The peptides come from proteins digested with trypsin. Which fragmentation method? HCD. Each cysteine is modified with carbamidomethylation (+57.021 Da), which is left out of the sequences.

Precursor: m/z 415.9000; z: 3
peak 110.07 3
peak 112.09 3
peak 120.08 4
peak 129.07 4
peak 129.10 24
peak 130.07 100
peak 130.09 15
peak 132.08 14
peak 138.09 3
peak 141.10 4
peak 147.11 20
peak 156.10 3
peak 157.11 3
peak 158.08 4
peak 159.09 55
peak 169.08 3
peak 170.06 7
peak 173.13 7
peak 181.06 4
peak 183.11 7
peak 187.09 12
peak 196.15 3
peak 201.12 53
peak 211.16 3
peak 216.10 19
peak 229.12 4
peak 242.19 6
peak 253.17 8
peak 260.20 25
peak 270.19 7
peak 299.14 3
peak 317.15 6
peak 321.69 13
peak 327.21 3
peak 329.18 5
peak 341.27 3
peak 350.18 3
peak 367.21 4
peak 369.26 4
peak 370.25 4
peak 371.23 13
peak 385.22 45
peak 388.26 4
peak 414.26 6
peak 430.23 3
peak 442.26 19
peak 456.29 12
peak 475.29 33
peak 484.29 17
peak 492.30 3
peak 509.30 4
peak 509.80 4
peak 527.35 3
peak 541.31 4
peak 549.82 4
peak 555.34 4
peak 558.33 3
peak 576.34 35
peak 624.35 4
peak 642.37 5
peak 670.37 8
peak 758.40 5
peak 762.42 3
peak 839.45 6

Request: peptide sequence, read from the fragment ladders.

Precursor m/z = 415.9000, charge = 3+, neutral mass = 1244.678 Da.

y ions read from the C-terminal end; the starting point is water plus a proton (19.018):
y1 147.11: +128.09 = K
y2 260.20: +113.09 = L/I
y3 388.26: +128.06 = Q
y4 475.29: +87.03 = S
y5 576.34: +101.05 = T
y6 762.42: +186.08 = W
Interval from the last y ion to the full peptide (MH+): 483.27 = a gap, left open

For the b series, read from the N-terminus and start from a proton (1.007):
b2 229.12: +228.11 = tentatively D + L/I, or E + V, or M + P, order unknown
b3 385.22: +156.10 = R
b4 484.29: +99.07 = V
b5 670.37: +186.08 = W

Sequence with mass gaps: [gap 228.11]RVWTSQLK. Read L as L or I.

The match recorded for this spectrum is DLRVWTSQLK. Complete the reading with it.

DL weighs 228.111, for the gap of 228.11.
Calculated mass 1244.688 Da; observed 1244.678 Da.

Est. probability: 90%
Fragment ions: 159.09 immonium W; 201.12 a2; 385.22 b3; 576.34 y5; 475.29 y4; 260.20 y2; 129.10 y1-H2O; 147.11 y1; 216.10 int SQ; 442.26 int RVW; 484.29 b4; 130.09 y1-NH3; 371.23 y3-NH3; 456.29 a4; 670.37 b5; 270.19 int LR; 242.19 y2-H2O; 317.15 int TSQ; 329.18 int SQL; 642.37 a5; 229.12 b2; 370.25 y3-H2O; 369.26 int LRV; 555.34 int LRVW; 509.80 y8 2+ isotope; 388.26 y3; 367.21 b3-H2O; 509.30 y8 2+; 112.09 immonium R-NH3; 430.23 int TSQL; 558.33 y5-H2O; 762.42 y6; 299.14 int TSQ-H2O